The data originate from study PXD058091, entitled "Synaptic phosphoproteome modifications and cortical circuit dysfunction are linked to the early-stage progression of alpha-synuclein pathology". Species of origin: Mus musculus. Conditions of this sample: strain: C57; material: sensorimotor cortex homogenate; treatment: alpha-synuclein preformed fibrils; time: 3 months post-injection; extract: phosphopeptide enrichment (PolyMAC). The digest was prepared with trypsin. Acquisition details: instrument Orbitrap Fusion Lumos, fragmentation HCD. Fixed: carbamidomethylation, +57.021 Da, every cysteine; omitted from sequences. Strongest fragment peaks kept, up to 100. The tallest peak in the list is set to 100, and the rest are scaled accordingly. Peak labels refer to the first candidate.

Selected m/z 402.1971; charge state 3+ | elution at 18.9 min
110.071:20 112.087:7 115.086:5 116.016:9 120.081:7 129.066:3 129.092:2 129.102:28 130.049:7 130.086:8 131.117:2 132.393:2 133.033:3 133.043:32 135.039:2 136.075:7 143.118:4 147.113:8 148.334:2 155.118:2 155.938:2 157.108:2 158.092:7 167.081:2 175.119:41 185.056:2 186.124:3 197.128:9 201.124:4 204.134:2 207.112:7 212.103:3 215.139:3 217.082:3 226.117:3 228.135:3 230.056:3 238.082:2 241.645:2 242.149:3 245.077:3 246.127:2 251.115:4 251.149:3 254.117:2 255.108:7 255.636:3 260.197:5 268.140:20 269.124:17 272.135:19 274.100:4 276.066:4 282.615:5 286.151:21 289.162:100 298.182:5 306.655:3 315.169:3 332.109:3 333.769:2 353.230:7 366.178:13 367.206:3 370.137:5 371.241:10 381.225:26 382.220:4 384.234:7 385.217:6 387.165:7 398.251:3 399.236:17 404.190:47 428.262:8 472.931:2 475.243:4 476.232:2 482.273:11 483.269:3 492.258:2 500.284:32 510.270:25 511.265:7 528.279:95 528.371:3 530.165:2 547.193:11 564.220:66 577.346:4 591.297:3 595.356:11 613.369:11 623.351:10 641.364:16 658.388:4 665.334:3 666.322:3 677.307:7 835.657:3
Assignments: 289.16 y_2 | 528.28 b_4 | 564.22 y_4 | 404.19 y_3 | 175.12 y_1 | 133.04 imm C(cam) | 500.28 a_4 | 381.23 b_3-18 | 510.27 b_4-18 | 286.15 b_2 | 268.14 b_2-18 | 272.14 y_2-17 | 399.24 b_3 | 269.12 b_2-17 | 641.36 b_5 | 547.19 y_4-17 | 613.37 a_5 | 371.24 a_3 | 623.35 b_5-18 | 158.09 y_1-17 | 677.31 y_5 | 112.09 imm R-17 | 387.17 y_3-17 | 282.62 y_4(2+) | 276.07 int(CD) | 274.10 y_4-17(2+) | 255.64 b_4-18(2+) | 157.11 y_1-18
Proposed sequence: ERLELCDNR (confidence 99%)
Mods: only the fixed ones | Chemical formula: C47H81N17O18S | Calculated monoisotopic mass: 1203.5666 Da | Precursor mass error: +2.4 ppm | Intensity explained: 66% | Bonds covered: 7 of 8 | Protein: Cytochrome b-c1 complex subunit 6, mitochondrial (Uqcrh, P99028) | Taxon: Mus musculus | Precursor neutral mass: 1203.569 Da